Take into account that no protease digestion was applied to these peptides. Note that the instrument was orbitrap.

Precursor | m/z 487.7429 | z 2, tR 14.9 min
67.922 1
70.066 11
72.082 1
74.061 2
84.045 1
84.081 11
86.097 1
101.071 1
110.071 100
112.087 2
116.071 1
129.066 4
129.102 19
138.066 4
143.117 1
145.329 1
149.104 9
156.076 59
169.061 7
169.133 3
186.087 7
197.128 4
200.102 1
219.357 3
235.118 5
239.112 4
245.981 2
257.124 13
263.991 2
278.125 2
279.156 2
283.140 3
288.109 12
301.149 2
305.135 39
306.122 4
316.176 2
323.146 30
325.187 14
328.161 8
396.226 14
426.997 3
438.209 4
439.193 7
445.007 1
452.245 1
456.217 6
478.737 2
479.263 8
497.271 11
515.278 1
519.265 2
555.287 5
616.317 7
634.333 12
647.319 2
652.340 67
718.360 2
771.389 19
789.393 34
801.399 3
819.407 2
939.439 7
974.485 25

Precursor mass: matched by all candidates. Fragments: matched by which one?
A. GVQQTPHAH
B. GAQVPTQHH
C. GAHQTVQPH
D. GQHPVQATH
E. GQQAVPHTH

The answer is D.

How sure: near certain, 99%
Matched peaks: 110.071 (imm(H)), 652.340 (y6), 156.076 (y1), 305.135 (b3-H2O), 789.393 (y7), 323.146 (b3), 771.389 (y7-H2O), 396.226 (int(PVQA)), 325.187 (int(PVQ)), 257.124 (y2), 634.333 (y6-H2O), 497.271 (int(PVQAT)), 70.066 (imm(P)), 328.161 (y3), 169.061 (b2-NH3), 186.087 (b2), 439.193 (y4-NH3), 456.217 (y4), 235.118 (int(HP)), 555.287 (y5), 438.209 (y4-H2O), 197.128 (int(PV)), 138.066 (y1-H2O), 306.122 (b3-NH3), 239.112 (y2-H2O), 283.140 (int(QAT-H2O)), 169.133 (int(PV-CO)), 801.399 (b8-H2O), 819.407 (b8), 718.360 (b7), 478.737 (precursor-H2O²⁺), 301.149 (int(QAT)), 74.061 (imm(T)), 519.265 (b5), 647.319 (b6), 72.082 (imm(V)), 101.071 (imm(Q)), 84.045 (imm(Q-NH3)), 200.102 (int(QA))